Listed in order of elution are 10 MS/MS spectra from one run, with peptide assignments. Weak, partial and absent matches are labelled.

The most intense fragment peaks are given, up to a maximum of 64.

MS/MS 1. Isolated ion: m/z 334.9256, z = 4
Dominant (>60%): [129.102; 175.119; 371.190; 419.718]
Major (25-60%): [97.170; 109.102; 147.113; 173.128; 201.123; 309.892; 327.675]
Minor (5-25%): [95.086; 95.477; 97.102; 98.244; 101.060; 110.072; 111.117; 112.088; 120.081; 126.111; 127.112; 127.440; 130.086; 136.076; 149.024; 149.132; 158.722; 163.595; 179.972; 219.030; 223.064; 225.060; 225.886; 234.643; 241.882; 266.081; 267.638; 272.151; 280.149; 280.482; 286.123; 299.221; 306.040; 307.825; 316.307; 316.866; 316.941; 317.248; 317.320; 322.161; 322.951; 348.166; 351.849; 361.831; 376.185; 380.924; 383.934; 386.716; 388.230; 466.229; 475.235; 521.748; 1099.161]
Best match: none found

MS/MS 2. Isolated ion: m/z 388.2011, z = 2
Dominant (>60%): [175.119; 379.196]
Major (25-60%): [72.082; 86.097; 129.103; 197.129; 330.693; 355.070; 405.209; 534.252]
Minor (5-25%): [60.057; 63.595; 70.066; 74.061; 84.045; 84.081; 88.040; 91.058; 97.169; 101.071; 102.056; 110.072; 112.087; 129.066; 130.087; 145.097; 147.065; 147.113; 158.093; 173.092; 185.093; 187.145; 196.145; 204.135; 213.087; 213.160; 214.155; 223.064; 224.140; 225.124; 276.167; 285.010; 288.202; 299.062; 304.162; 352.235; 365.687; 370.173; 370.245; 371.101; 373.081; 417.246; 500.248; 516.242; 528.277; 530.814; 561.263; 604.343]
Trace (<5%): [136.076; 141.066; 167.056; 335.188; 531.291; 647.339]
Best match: QLTNGDK
Confidence: fair, 65%
Matched peaks: 74.061 immonium T; 84.045 immonium Q-17; 84.081 immonium K-17; 86.097 immonium L/I; 88.040 immonium D; 101.071 a1; 129.103 y1-18; 130.087 y1-17; 147.113 y1; 214.155 a2; 224.140 b2-18; 225.124 b2-17; 379.196 p-18(2+); 516.242 y5-18; 534.252 y5; 647.339 y6

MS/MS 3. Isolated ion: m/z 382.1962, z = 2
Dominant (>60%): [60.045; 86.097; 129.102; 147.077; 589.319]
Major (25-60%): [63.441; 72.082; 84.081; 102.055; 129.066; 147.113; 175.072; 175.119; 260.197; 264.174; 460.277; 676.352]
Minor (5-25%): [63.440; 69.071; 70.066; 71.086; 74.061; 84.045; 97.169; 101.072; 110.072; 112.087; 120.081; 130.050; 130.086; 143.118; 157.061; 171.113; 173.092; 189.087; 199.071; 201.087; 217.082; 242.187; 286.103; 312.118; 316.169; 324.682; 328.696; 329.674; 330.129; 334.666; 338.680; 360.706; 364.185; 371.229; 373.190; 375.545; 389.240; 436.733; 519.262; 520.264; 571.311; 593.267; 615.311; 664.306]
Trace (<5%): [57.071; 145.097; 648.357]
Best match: SSEAELK
Confidence: firm, 98%
Monoisotopic mass: 762.3759 Da; Mass error: +2.5 ppm; Backbone bonds with an ion: 6 of 6
Matched peaks: 60.045 a1; 84.045 immonium E-18; 84.081 immonium K-17; 86.097 immonium L/I; 102.055 immonium E; 129.102 y1-18; 130.086 y1-17; 147.077 a2; 147.113 y1; 157.061 b2-18; 173.092 internal-EA-28; 175.072 b2; 189.087 internal-SE-28; 199.071 internal-SE-18; 201.087 internal-EA; 217.082 internal-SE; 242.187 y2-18; 260.197 y2; 286.103 b3-18; 312.118 internal-EAE-18; 329.674 y6-18(2+); 330.129 internal-EAE; 338.680 y6(2+); 371.229 y3-18; 373.190 p-18(2+); 389.240 y3; 460.277 y4; 571.311 y5-18; 589.319 y5; 676.352 y6

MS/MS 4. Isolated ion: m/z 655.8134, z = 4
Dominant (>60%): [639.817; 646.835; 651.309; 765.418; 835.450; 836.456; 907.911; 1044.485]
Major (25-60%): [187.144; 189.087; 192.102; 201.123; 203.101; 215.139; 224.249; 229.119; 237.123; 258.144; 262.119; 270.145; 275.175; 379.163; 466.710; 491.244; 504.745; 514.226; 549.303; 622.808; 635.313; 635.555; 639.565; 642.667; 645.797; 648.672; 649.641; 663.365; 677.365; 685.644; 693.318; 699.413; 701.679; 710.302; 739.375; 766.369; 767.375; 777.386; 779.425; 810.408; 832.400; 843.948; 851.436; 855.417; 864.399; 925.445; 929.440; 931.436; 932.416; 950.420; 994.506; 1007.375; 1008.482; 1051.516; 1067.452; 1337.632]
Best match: unidentified

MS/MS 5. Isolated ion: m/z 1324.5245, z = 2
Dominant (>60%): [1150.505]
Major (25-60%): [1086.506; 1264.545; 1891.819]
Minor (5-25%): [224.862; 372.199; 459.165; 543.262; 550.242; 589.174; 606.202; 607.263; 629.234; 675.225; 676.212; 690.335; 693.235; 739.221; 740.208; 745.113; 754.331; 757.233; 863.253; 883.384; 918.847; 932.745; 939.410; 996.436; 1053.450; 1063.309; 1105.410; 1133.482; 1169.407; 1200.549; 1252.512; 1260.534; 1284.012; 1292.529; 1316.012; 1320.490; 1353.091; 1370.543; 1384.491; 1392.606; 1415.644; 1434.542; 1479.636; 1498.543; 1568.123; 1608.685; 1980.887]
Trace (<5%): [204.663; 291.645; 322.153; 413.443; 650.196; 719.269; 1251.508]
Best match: no peptide assigned

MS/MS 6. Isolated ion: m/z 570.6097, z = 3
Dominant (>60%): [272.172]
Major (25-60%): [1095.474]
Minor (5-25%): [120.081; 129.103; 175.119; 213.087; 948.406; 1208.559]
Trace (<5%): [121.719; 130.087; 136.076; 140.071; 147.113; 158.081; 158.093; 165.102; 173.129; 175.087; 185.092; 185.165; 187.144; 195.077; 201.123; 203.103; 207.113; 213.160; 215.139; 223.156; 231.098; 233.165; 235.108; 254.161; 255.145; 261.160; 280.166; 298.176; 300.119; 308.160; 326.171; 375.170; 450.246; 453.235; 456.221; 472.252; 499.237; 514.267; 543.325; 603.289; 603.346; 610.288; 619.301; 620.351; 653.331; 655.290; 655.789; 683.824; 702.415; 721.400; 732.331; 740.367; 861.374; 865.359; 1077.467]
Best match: ETIFSEEFRPSDPR
Confidence: good, 90%
Monoisotopic mass: 1708.8057 Da; Mass error: +0.9 ppm; Backbone bonds with an ion: 5 of 13
Matched peaks: 120.081 immonium F; 158.093 y1-17; 175.119 y1; 185.092 internal-PS; 187.144 internal-TI-28; 203.103 a2; 207.113 internal-FS-28; 213.087 b2-18; 215.139 internal-TI; 231.098 b2; 233.165 internal-IF-28; 235.108 internal-FS; 254.161 y2-18; 255.145 y2-17; 261.160 internal-IF; 272.172 y2; 300.119 internal-PSD; 326.171 b3-18; 456.221 y4-18; 610.288 y10(2+); 683.824 y11(2+); 740.367 y12(2+)

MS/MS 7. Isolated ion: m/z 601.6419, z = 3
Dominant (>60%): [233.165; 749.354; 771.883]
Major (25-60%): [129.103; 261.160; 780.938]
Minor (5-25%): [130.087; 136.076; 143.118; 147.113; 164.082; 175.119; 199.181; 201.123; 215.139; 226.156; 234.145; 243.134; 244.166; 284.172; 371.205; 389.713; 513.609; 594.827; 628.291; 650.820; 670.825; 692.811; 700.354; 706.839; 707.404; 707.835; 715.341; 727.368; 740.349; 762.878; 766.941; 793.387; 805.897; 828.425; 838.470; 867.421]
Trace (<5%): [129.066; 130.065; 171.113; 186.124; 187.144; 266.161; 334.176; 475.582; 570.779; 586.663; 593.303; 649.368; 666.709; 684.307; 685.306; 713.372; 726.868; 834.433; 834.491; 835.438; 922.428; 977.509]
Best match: no confident match

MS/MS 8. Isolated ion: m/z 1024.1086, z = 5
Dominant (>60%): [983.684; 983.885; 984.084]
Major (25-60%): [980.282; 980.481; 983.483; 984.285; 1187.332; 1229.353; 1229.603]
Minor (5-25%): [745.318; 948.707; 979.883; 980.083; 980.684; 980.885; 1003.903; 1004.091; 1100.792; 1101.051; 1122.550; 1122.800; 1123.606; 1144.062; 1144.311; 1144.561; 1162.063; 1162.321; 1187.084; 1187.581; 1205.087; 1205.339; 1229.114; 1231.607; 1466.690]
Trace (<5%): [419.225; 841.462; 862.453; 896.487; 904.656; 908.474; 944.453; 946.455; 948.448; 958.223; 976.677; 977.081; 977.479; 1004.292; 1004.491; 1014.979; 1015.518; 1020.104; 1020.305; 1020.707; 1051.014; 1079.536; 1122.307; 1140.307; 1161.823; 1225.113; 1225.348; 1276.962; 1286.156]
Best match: unknown

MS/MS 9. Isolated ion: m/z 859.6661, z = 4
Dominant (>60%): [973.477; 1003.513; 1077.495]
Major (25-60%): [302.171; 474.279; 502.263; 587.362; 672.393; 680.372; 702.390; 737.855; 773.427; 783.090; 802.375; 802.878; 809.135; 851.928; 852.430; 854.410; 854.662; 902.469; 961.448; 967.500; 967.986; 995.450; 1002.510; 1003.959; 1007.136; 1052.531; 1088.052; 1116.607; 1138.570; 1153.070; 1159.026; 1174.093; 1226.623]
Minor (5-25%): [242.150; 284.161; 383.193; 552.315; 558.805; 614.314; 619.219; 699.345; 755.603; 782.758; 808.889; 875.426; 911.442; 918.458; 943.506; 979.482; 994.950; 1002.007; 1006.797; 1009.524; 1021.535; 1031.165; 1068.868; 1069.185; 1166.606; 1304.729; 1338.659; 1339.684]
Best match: unidentified

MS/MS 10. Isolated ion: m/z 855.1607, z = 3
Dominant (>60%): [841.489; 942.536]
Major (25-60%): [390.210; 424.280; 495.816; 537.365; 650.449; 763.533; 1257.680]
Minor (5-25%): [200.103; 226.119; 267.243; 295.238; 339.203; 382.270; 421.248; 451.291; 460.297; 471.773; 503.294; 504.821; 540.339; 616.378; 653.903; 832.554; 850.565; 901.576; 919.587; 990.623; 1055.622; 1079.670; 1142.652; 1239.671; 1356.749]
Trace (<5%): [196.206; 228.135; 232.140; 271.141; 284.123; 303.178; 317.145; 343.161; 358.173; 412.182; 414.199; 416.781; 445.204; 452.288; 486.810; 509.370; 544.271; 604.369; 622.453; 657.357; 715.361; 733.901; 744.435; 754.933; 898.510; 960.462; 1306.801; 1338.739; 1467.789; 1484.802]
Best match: no peptide assigned

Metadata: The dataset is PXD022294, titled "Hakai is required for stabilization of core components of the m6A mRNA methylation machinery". Sample from Drosophila melanogaster. Experimental condition: strain: S2R+; material: cells; genotype: control knockdown (lacZ dsRNA). The sample was digested using trypsin. Mass spectrometer Q Exactive Plus, fragmentation HCD.